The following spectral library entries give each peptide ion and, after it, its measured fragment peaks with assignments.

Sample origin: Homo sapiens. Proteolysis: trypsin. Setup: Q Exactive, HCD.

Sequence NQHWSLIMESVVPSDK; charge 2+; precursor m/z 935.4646
101.072  0.11 immonium Q,
110.072  0.41 immonium H,
120.081  0.17,
129.103  0.11 y1-H2O,
132.078  0.05,
134.994  0.17,
136.076  0.30,
147.113  0.05 y1,
155.081  0.05,
155.128  0.09,
171.114  0.06,
173.129  0.06 int SL-CO,
175.120  0.06,
181.140  0.09,
183.150  0.06,
185.092  0.07 int PS,
185.165  0.06,
187.146  0.06,
197.129  0.06 int VP,
201.124  0.11 int SL,
211.144  0.06,
212.102  0.05,
213.160  0.06,
228.136  0.06,
229.119  0.06,
262.141  0.10 y2,
324.145  0.06 int HW,
349.171  0.07 y3,
362.157  0.14 b3-H2O,
380.169  0.32 b3,
428.217  0.07 y4-H2O,
446.164  0.06,
446.227  1.00 y4,
502.108  0.05,
538.251  0.06 a4,
545.292  0.13 y5,
566.248  0.11 b4,
634.366  0.06,
653.273  0.07 b5,
732.402  0.07,
748.354  0.08 b6-H2O,
760.376  0.05,
814.411  0.07 y14 2+,
814.911  0.12 y14 2+ isotope,
879.440  0.17 b7,
926.440  0.07 parent-H2O 2+,
991.463  0.11 y9,
996.506  0.05,
1010.495  0.06 b8,
1057.532  0.11,
1104.550  0.15 y10,
1139.513  0.09 b9,
1156.594  0.06,
1203.547  0.05,
1217.643  0.06 y11,
1261.562  0.06,
1262.603  0.07,
1304.661  0.13 y12,
1307.600  0.14 b11-H2O,
1308.623  0.06 b11-NH3,
1424.683  0.08 b12,
1425.687  0.10 b12 isotope,
1491.731  0.11,
1627.760  0.08
Posterior probability: 0.99